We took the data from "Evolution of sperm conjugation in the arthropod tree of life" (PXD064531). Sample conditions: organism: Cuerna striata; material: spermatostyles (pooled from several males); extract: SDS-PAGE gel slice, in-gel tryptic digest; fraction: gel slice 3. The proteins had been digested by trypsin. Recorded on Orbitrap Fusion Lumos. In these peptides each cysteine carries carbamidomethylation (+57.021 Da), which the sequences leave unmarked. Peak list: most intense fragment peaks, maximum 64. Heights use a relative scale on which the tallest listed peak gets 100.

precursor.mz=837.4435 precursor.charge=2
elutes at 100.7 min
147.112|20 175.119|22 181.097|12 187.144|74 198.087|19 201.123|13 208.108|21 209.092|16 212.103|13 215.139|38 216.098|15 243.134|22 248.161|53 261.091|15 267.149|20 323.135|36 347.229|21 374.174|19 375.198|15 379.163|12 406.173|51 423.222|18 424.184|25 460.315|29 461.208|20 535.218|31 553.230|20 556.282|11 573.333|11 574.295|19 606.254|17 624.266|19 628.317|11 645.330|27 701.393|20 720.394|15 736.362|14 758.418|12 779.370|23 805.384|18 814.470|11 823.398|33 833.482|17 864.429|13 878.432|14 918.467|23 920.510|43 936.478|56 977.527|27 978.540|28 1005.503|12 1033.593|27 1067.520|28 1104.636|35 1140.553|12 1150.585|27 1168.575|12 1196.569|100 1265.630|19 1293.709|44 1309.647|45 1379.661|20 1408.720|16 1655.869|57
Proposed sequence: QPNTEALSLMELVTK (near certain, 99%)
PTMs: none | Molecular formula: C72H124N18O25S | Theoretical neutral mass: 1672.8706 Da | Explained intensity: 54% | Cleavages seen: 9 of 14 | Observed mass: 1672.872 Da | Stretches of unproven order: Q1-E5, M10-E11
Ions assigned: 1196.569: b11-H2O, 936.478: b9-H2O, 248.161: y2, 1309.647: b12-H2O, 920.510: y8, 215.139: EL-CO internal, 323.135: b3-NH3, 1104.636: y10, 823.398: b8-H2O, 460.315: y4, 1067.520: b10-H2O, 1033.593: y9, 424.184: b4-NH3, 243.134: EL internal, 208.108: b2-H2O, 347.229: y3, 553.230: b5-NH3, 461.208: SLME internal, 147.112: y1, 374.174: LME internal, 198.087: NT-H2O internal, 624.266: b6-NH3, 833.482: y7, 209.092: b2-NH3, 1408.720: b13-H2O, 261.091: ME internal, 216.098: NT internal, 720.394: y6, 736.362: b7-H2O, 212.103: PN internal, 201.123: LS internal